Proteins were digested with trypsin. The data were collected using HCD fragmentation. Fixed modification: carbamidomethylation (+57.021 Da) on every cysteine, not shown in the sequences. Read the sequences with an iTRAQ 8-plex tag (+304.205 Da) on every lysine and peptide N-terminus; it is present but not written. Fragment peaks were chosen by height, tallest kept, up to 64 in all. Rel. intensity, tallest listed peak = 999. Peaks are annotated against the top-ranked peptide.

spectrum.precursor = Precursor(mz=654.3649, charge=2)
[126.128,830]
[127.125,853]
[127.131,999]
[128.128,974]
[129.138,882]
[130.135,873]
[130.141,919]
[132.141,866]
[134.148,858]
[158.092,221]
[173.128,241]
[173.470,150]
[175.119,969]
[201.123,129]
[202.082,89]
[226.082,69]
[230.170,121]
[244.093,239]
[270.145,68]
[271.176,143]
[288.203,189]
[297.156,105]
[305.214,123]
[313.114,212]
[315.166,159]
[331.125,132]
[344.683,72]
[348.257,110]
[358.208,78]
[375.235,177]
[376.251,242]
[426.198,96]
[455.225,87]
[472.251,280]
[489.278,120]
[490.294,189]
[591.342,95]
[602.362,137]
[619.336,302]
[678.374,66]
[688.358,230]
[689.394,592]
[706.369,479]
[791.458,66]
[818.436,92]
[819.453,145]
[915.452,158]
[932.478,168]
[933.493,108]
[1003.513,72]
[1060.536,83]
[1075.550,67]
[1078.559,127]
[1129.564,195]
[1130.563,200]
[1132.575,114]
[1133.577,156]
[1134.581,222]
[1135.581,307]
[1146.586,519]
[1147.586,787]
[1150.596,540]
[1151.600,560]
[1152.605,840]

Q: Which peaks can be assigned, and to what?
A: {"158.092": "y1-NH3", "175.119": "y1", "271.176": "y2-NH3", "288.203": "y2", "297.156": "internal-SLN-H2O", "305.214": "whole tag", "313.114": "internal-NES-H2O", "315.166": "internal-SLN", "331.125": "internal-NES", "348.257": "a1", "358.208": "y3-NH3", "375.235": "y3", "376.251": "b1", "472.251": "y4-NH3", "489.278": "y4", "490.294": "b2", "591.342": "a3", "602.362": "y5", "619.336": "b3", "678.374": "a4", "688.358": "b4-H2O", "689.394": "y6", "706.369": "b4", "791.458": "a5", "818.436": "y7", "819.453": "b5", "932.478": "y8", "933.493": "b6"}

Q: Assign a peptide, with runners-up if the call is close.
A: ANESLNSLR (high, 99%)

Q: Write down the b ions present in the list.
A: b1, b2, b3, b4, b5 and b6.

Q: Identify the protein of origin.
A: Protein SCP160 (SCP160, P06105), residues 545 to 553.

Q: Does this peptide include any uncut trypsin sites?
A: No.